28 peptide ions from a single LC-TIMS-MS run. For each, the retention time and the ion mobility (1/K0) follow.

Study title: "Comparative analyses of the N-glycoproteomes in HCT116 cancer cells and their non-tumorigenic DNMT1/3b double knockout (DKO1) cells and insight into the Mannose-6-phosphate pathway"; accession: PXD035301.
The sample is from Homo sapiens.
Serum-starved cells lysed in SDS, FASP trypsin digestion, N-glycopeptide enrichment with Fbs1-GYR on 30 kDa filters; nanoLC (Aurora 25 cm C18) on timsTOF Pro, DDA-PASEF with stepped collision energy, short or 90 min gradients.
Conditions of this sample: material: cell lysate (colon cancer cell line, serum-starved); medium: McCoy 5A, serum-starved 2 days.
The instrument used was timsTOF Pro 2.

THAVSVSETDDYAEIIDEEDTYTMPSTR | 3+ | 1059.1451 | 69.9 min | 1.048
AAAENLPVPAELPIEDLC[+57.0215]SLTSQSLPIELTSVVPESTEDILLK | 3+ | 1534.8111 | 103.3 min | 1.294
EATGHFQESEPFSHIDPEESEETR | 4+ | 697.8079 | 45.5 min | 0.793
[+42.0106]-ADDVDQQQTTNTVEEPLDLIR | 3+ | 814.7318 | 83.3 min | 1.014
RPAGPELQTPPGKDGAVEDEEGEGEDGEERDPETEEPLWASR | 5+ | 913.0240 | 50.7 min | 1.012
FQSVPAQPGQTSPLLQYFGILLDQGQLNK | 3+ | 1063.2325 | 100.3 min | 1.045
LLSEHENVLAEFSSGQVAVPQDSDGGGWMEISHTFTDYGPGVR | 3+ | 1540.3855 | 92.2 min | 1.250
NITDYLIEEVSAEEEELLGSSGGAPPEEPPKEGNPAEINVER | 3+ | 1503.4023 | 98.8 min | 1.208
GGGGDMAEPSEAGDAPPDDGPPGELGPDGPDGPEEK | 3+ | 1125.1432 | 52.0 min | 1.016
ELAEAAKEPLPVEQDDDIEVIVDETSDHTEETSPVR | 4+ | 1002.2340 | 76.3 min | 1.034
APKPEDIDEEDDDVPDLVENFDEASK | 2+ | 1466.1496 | 72.3 min | 1.357
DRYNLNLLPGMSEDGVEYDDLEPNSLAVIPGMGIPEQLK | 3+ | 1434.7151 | 97.6 min | 1.203
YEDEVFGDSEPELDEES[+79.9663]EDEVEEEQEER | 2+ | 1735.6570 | 68.4 min | 1.423
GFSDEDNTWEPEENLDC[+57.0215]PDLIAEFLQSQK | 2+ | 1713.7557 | 97.6 min | 1.489
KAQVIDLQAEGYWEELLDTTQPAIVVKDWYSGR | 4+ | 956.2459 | 97.0 min | 0.932
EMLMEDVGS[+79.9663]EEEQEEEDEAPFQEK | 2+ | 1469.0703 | 72.8 min | 1.326
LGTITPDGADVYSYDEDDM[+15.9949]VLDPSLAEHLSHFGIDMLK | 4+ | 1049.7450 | 95.7 min | 1.032
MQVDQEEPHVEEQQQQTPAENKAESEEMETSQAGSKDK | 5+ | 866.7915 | 33.0 min | 1.025
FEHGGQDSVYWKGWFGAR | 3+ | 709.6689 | 57.2 min | 0.923
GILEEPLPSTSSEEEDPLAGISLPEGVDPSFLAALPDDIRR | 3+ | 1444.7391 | 98.4 min | 1.213
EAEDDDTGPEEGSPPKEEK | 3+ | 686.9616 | 14.0 min | 0.848
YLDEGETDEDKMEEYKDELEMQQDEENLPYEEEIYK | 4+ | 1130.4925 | 74.4 min | 0.950
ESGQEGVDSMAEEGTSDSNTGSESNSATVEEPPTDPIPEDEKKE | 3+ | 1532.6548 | 51.1 min | 1.191
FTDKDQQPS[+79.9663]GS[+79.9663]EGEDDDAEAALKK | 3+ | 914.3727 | 33.1 min | 0.937
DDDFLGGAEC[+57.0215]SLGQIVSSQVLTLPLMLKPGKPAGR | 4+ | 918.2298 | 99.2 min | 1.050
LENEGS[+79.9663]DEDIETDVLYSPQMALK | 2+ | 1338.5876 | 83.8 min | 1.282
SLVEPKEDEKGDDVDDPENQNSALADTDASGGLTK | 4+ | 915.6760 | 45.8 min | 0.878
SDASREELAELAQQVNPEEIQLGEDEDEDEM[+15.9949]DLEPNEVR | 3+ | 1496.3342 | 82.2 min | 1.197